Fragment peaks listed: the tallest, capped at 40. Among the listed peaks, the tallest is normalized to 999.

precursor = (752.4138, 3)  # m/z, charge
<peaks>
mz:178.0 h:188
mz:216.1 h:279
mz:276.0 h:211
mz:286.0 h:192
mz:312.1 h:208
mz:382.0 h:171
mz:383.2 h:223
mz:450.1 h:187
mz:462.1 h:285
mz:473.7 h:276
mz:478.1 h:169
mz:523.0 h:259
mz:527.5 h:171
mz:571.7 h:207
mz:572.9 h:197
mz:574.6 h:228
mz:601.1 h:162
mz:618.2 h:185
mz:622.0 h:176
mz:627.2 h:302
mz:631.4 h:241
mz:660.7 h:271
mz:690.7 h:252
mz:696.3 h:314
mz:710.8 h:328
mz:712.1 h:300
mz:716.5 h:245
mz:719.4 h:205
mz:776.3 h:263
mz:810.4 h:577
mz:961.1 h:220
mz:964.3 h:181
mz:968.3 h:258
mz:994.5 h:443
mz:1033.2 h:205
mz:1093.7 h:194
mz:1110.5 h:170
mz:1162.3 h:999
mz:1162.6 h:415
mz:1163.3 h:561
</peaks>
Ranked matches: {"ITDKAAPLIAVPTTSGTGSEVAR": "90%"}
Molecular formula: C97H167N27O34 | Bond coverage: 8 of 22 | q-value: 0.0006
Annotated peaks: 312.1 b3-H2O; 462.1 b9²⁺; 601.1 y6-NH3; 618.2 y6; 631.4 y13²⁺; 719.4 y7; 776.3 y8; 810.4 b8; 964.3 y10; 994.5 b10; 1093.7 b11; 1162.3 y12

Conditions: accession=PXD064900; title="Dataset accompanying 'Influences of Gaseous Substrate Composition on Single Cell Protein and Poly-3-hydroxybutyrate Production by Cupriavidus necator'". This one is from Cupriavidus necator H16. Peptides were generated by digestion with trypsin. Recorded on Orbitrap Fusion Lumos. Expect fragment mass errors of up to 0.5 m/z.